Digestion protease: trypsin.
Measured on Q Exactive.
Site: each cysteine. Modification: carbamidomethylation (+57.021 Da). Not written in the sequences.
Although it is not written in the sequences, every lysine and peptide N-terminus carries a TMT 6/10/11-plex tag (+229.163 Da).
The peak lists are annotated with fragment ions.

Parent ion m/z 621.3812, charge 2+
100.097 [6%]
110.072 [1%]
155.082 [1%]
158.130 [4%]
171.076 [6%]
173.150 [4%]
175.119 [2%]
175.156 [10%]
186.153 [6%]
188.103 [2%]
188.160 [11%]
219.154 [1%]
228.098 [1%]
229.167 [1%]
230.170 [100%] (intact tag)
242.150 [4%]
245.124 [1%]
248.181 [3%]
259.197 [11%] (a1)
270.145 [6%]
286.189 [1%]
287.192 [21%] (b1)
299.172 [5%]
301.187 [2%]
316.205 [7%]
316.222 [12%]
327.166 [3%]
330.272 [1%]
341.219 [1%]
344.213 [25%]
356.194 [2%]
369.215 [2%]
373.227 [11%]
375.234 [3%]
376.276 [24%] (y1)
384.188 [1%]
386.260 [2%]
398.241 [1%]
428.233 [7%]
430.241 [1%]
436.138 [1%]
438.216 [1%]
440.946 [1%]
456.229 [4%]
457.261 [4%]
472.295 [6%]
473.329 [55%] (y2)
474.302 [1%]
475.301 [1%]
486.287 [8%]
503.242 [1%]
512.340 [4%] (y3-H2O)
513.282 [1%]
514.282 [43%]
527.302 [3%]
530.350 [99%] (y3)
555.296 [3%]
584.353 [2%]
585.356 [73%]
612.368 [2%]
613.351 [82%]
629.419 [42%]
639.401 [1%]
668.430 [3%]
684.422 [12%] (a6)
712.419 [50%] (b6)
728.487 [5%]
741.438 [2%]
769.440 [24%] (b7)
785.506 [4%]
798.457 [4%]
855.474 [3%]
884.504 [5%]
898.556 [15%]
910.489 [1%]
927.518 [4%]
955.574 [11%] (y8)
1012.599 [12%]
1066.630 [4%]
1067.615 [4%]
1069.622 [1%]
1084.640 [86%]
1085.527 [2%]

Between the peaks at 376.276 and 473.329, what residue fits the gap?
Taking the difference yields 97.053, in agreement with proline (P), residue mass 97.053.

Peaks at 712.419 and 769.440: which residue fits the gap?
A gap of 57.021 fits glycine (G), residue mass 57.021.

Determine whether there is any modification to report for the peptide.
The answer is no.

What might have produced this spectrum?
GISGPAGPK
Estimated confidence: 0.95

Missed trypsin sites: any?
None.

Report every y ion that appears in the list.
y1, y2, y3 and y8.

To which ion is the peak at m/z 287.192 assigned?
m/z 287.192 is assigned as b1, that is, the first residue (G), charge 1+.

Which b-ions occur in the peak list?
b1, b6 and b7.